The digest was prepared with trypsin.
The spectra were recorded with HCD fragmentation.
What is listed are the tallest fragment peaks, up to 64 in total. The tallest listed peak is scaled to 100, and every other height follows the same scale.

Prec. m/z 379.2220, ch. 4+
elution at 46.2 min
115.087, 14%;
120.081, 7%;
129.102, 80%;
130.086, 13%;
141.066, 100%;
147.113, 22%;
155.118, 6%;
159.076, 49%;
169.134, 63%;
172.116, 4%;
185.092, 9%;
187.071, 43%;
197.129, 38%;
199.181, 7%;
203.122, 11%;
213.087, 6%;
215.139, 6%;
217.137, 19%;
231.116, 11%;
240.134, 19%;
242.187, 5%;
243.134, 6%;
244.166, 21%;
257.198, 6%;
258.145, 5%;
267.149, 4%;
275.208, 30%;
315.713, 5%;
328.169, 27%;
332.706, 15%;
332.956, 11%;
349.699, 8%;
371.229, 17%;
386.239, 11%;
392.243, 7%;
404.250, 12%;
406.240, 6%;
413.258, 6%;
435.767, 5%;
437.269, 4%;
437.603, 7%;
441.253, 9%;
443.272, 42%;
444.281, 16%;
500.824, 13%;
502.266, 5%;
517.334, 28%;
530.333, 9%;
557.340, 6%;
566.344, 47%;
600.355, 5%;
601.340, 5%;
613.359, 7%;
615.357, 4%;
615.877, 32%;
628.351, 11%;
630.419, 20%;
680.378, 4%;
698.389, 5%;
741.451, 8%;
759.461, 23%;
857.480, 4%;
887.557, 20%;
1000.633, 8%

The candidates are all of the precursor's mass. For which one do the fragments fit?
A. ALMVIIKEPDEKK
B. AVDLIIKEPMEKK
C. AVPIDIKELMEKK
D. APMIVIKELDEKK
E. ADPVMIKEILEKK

E fits best.

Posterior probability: 99%
Peak identities: 129.102 -> y1-H2O+; 130.086 -> y1-NH3+; 147.113 -> y1+; 159.076 -> a2+; 169.134 -> PV-CO internal; 185.092 -> DP-CO internal; 187.071 -> b2+; 197.129 -> PV internal; 203.122 -> VM-CO internal; 213.087 -> DP internal; 215.139 -> EI-CO internal; 231.116 -> VM internal; 240.134 -> KE-H2O internal; 242.187 -> IK internal; 243.134 -> EI internal; 257.198 -> y2-H2O+; 258.145 -> KE internal; 275.208 -> y2+; 315.713 -> y5++; 328.169 -> PVM internal; 332.706 -> y11++++; 332.956 -> y11++++ 13C; 371.229 -> y6-H2O++; 386.239 -> y3-H2O+; 404.250 -> y3+; 435.767 -> y7-NH3++; 441.253 -> PVMI internal; 443.272 -> y11+++; 444.281 -> y7++; 500.824 -> y8++; 502.266 -> MIKE internal; 517.334 -> y4+; 557.340 -> y9-H2O++; 566.344 -> y9++; 615.877 -> y10++; 630.419 -> y5+; 698.389 -> PVMIKE internal; 741.451 -> y6-H2O+; 759.461 -> y6+; 887.557 -> y7+; 1000.633 -> y8+